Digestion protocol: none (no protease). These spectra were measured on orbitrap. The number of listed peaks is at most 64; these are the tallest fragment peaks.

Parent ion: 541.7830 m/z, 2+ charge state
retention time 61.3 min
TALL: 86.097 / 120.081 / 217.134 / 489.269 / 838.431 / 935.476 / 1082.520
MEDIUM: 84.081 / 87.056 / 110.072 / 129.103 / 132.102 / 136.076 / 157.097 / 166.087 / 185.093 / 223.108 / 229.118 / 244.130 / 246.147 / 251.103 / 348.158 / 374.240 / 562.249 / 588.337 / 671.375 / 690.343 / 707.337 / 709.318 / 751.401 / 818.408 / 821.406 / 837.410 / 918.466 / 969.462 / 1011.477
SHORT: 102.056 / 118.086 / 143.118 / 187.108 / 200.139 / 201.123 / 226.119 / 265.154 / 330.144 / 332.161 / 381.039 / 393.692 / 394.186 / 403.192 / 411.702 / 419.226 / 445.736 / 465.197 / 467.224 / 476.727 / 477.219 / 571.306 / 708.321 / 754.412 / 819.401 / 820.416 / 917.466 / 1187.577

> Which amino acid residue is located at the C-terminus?
That is leucine or isoleucine (L/I).

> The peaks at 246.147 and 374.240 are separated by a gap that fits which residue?
For a gap of 128.093, the match is lysine (K), with residue mass 128.095.

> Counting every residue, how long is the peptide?
Residues: 9.

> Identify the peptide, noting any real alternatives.
  FPSYVDKNL (very strong)

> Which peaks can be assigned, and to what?
84.081	imm(K-17)
86.097	imm(L/I)
87.056	imm(N)
120.081	imm(F)
132.102	y1
136.076	imm(Y)
157.097	int PS-28
185.093	int PS
217.134	a2
223.108	int SY-28
229.118	y2-17
244.130	int DK
246.147	y2
251.103	int SY
330.144	int PSY-18
332.161	b3
348.158	int PSY
374.240	y3
465.197	int SYVD
467.224	b8-18^2
477.219	b4-18
489.269	y4
562.249	int PSYVD
571.306	y5-17
588.337	y5
690.343	int PSYVDK
709.318	b6
751.401	y6
819.401	b7-18
820.416	y7-18
821.406	y7-17
837.410	b7
838.431	y7
917.466	y8-18
918.466	y8-17
935.476	y8